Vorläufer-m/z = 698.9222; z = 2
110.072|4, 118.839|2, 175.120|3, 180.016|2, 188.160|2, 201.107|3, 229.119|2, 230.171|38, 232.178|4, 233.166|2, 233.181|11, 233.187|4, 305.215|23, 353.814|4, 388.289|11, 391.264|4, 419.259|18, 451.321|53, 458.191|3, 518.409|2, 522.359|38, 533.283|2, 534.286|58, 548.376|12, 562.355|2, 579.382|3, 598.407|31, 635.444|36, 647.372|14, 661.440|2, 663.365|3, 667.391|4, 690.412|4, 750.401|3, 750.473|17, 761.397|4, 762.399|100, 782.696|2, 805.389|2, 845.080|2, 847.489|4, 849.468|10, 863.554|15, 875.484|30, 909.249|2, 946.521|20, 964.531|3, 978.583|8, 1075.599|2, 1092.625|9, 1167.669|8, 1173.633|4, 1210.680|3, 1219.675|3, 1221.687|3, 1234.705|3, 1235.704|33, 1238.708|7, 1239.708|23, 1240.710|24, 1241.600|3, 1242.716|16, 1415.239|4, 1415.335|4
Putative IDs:
  (+304.21)-NDIDIAK(+304.21)	0.65
  (+304.21)-NDIDLAK(+304.21)	0.35
I/L variants: identical fragment masses.
Fragment matches for the first candidate:
b4+	762.399
b2+	534.286
y1+	451.321
y2+	522.359
y3+	635.444
b5+	875.484
cleaved tag	305.215
b6+	946.521
b1+	419.259
y4+	750.473
y5+	863.554
b3+	647.372
y6+	978.583
p-NH3++	690.412
a5+	847.489
a1+	391.264
int DI	229.119

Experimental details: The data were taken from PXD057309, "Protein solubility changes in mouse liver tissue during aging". Sampled organism(s): Mus musculus. The study examines how protein solubility changes in mouse liver with age, profiling soluble and insoluble (insolubilome) protein fractions. Liver tissue fractions from mice of different ages were TMT 18-plex labelled, pooled and fractionated, so each run holds all conditions. Sample conditions: run type: fraction series; material: liver; fraction: 31. The sample was digested using trypsin. For these measurements the instrument was Orbitrap Exploris 480 and fragmentation was done by HCD.